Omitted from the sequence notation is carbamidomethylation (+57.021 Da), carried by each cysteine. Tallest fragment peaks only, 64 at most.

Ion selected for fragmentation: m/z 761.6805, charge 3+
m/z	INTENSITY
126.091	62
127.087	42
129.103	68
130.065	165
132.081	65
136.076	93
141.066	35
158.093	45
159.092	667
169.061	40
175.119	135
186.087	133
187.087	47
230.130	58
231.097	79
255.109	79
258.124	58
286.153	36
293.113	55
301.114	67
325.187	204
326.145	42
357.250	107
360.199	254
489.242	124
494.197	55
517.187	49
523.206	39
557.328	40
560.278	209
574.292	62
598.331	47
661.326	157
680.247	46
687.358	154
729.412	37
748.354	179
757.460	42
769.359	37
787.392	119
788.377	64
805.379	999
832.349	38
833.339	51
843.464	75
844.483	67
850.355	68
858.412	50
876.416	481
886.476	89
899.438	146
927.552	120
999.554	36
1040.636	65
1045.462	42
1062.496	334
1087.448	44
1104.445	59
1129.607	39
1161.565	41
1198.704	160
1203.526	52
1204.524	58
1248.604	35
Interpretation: ANDTDYGLNASVWAGSTAEGQR (prob. 99%)
Backbone bonds with an ion: 16 of 21
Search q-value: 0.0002
Protein match: Putative succinate-semialdehyde dehydrogenase [NADP(+)] 2 (gabD2, P9WNX7)
Matched peaks: 136.076 (imm Y) | 158.093 (a2) | 159.092 (imm W) | 169.061 (b2-NH3) | 175.119 (y1) | 186.087 (b2) | 187.087 (b2 iso1) | 230.130 (int WA-CO) | 258.124 (int WA) | 286.153 (y2-NH3) | 301.114 (b3) | 360.199 (y3) | 489.242 (y4) | 517.187 (b5) | 560.278 (y5) | 661.326 (y6) | 680.247 (b6) | 748.354 (y7) | 805.379 (y8) | 832.349 (b8-H2O) | 850.355 (b8) | 858.412 (y9-H2O) | 876.416 (y9) | 1045.462 (y10-NH3) | 1062.496 (y10) | 1161.565 (y11) | 1203.526 (b12-H2O) | 1204.524 (b12-H2O iso1) | 1248.604 (y12)

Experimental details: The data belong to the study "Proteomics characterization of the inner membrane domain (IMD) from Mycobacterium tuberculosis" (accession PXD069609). The sample was taken from Mycobacterium tuberculosis TBR27. Membrane domains of Mycobacterium tuberculosis were separated by sucrose density gradient into the inner membrane domain (IMD) and the conventional plasma membrane-cell wall fraction (PM-CW). Proteomes were compared in biological triplicates. A separate IP experiment used PyrD-HA to purify IMD vesicles, with wild-type as negative control. Sample conditions: material: inner membrane domain fraction; medium: Middlebrook 7H9 with OADC. Peptides were produced with trypsin as the protease. The instrument in this experiment was Q Exactive.